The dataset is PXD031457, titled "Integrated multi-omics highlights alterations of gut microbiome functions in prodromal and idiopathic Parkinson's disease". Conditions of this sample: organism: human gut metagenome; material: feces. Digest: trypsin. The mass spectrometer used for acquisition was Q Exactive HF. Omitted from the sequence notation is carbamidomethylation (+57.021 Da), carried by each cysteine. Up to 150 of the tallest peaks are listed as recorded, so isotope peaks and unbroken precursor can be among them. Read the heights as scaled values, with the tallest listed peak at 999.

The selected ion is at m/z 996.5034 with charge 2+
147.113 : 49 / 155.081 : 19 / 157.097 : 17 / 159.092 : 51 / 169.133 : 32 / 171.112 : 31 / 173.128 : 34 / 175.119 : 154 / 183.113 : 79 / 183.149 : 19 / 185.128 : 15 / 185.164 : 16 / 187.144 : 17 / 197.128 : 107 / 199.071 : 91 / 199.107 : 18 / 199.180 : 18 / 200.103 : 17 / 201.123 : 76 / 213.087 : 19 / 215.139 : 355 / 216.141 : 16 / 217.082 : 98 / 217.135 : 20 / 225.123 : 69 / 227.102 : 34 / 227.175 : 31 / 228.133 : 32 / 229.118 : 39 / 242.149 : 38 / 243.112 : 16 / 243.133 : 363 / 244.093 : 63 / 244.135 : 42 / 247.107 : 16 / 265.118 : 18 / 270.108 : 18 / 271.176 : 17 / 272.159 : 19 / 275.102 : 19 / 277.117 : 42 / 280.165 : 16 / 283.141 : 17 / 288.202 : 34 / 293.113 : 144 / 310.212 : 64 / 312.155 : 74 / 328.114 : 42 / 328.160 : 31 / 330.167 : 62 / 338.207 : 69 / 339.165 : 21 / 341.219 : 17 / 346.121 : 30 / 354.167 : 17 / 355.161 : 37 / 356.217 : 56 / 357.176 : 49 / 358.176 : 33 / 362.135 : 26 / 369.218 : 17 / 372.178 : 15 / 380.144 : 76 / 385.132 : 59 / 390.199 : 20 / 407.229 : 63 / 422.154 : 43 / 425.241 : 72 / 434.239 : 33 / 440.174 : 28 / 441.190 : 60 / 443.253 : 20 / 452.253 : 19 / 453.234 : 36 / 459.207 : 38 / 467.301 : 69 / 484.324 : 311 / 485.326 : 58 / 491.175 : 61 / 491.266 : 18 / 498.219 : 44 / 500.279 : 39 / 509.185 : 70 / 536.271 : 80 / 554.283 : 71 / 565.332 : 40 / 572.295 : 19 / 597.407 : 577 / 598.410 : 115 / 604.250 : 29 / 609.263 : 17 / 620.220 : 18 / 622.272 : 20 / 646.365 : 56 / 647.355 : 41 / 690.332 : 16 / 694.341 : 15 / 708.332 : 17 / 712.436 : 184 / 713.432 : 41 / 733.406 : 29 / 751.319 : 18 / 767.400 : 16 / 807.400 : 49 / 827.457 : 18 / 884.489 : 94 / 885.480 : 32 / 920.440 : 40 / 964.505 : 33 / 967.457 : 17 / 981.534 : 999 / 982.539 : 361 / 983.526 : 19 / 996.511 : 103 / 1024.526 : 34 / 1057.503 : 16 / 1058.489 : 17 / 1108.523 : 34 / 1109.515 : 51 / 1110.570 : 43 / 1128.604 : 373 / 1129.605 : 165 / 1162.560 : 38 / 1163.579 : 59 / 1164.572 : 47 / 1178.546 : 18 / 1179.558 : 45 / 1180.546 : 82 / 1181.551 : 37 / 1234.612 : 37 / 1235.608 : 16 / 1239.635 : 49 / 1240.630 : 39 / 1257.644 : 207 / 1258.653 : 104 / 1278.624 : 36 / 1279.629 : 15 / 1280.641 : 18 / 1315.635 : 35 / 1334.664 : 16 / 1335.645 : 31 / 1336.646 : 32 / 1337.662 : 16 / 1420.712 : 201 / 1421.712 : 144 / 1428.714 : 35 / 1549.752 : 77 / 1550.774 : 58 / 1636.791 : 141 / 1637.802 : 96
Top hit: no reliable match
Observed mass: 1990.992 Da